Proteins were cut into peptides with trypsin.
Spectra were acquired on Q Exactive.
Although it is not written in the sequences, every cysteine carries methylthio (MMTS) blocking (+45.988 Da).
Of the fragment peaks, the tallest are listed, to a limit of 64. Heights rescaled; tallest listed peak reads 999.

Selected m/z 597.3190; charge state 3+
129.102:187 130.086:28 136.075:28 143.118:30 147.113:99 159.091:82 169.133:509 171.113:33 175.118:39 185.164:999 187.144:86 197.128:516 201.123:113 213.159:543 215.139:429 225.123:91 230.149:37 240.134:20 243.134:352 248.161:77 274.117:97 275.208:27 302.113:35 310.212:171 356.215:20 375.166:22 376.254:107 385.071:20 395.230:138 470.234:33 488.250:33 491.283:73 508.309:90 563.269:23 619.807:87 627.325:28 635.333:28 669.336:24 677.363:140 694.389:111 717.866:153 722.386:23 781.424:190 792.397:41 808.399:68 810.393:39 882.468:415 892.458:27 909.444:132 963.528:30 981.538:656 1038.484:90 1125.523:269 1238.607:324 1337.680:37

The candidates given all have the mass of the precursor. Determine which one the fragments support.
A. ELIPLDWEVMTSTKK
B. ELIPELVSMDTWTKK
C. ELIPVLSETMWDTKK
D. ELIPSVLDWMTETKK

The answer is C.

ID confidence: secure, 99%
Peak identities: 129.102 [y1-H2O]; 130.086 [y1-NH3]; 147.113 [y1]; 159.091 [Imm-W]; 215.139 [a2]; 225.123 [b2-H2O]; 243.134 [b2]; 275.208 [y2]; 310.212 [int(IPV)]; 356.215 [b3]; 376.254 [y3]; 491.283 [y4]; 563.269 [y9++]; 619.807 [y10++]; 669.336 [y11++]; 677.363 [y5]; 717.866 [y12++]; 808.399 [y6]; 909.444 [y7]; 1038.484 [y8]; 1125.523 [y9]; 1238.607 [y10]; 1337.680 [y11]